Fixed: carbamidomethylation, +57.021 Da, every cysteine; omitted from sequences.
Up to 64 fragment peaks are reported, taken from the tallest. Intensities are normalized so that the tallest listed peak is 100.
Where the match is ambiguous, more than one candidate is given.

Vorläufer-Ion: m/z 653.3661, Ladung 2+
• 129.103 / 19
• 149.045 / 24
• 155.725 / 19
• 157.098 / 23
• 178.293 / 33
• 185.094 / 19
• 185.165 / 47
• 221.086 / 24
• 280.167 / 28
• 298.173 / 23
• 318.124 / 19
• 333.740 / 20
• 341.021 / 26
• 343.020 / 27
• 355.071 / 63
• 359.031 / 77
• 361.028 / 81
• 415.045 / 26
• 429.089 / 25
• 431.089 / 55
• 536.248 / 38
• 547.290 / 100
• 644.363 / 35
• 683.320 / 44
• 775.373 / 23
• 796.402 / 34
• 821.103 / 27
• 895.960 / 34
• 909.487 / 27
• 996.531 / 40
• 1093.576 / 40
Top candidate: IVPSLLFNM[Oxidation]QK, high
Modifications: oxidation on M9; Theoretical neutral mass: 1304.7162 Da; Mass error: +1.1 ppm; Cleavages seen: 6 of 10; Protein match: Protein EFR3 homolog A (EFR3A, Q14156); Organism: Homo sapiens; Measured neutral mass: 1304.718 Da; Order not shown by the fragments: I1-V2, N8-K11
Fragment assignments:
129.103,y1-H2O
185.165,a2
536.248,y4
547.290,y9²⁺
644.363,p-H2O²⁺
683.320,y5
796.402,y6
909.487,y7
996.531,y8
1093.576,y9

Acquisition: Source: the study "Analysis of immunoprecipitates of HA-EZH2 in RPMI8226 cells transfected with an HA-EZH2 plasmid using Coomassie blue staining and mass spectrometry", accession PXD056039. In terms of species, the sample is from Homo sapiens. Experimental condition: strain: RPMI8226; material: myeloma cell line immunoprecipitate; genotype: transfected with HA-EZH2 plasmid; treatment: anti-HA immunoprecipitation (bait HA-EZH2); extract: anti-HA immunoprecipitate, SDS-PAGE gel band, trypsin digest. The digestion used trypsin. These are HCD spectra acquired on LTQ Orbitrap.